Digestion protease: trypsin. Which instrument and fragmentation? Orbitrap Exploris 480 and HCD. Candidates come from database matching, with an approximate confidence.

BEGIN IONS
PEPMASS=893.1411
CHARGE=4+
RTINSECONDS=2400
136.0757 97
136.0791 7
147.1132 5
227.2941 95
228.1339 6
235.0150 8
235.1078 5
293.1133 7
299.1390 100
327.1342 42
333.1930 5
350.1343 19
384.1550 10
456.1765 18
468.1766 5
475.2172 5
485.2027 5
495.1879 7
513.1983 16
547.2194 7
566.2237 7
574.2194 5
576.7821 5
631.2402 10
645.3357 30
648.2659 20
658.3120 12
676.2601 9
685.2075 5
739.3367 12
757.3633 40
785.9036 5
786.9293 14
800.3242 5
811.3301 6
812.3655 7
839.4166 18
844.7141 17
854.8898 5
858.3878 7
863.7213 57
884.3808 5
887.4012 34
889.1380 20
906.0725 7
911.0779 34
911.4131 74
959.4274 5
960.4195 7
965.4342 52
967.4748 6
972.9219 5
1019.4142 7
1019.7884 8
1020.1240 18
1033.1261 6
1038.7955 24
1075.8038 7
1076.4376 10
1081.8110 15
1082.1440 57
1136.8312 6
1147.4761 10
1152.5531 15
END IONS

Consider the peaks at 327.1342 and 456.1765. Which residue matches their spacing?
The peaks are 129.0423 apart, matching glutamate (E) with residue mass 129.0426.

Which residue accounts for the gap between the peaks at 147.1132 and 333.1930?
Difference 186.0798, in line with tryptophan (W) (residue mass 186.0793).

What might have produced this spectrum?
YYEGYYAAGPGYGGRNDSDPTYGQQGHPNTWK, 99%

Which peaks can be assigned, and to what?
y1 +K 147.1132 | y2 +W 333.1930 | y5 +PNT 645.3357 | y7 +GH 839.4166 | y8 +Q 967.4748 | y10 +GQ 1152.5531 | y10++ 576.7821 | y11++ +Y 658.3120 | y13++ +PT 757.3633 | y15++ +SD 858.3878 | y17++ +ND 972.9219 | y22+++ 812.3655 | y23+++ +P 844.7141 | y24+++ +G 863.7213 | y25+++ +A 887.4012 | y26+++ +A 911.0779 | y27+++ +Y 965.4342 | y28+++ +Y 1019.7884 | y29+++ +G 1038.7955 | y30+++ +E 1081.8110 | b2 +YY 327.1342 | b3 +E 456.1765 | b4 +G 513.1983 | b5 +Y 676.2601 | b4-H2O 495.1879 | a2 299.1390 | a4 485.2027 | a5 648.2659 | internal-YA 235.1078 | internal-YE 293.1133 | internal-YEG 350.1343 | internal-GYY 384.1550 | imm Y 136.0757 | y26+++ isotope 911.4131 | y28+++ isotope 1020.1240 | y30+++ isotope 1082.1440

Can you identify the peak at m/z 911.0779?
m/z 911.0779, ion y26+++, the last 26 residues (AAGPGYGGRNDSDPTYGQQGHPNTWK), charge 3+.

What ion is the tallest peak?
Identity of m/z 299.1390: a2 - the first 2 residues (YY), charge 1+, minus CO.

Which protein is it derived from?
Lipoma-preferred partner (LPP, Q93052), residues 296 to 327.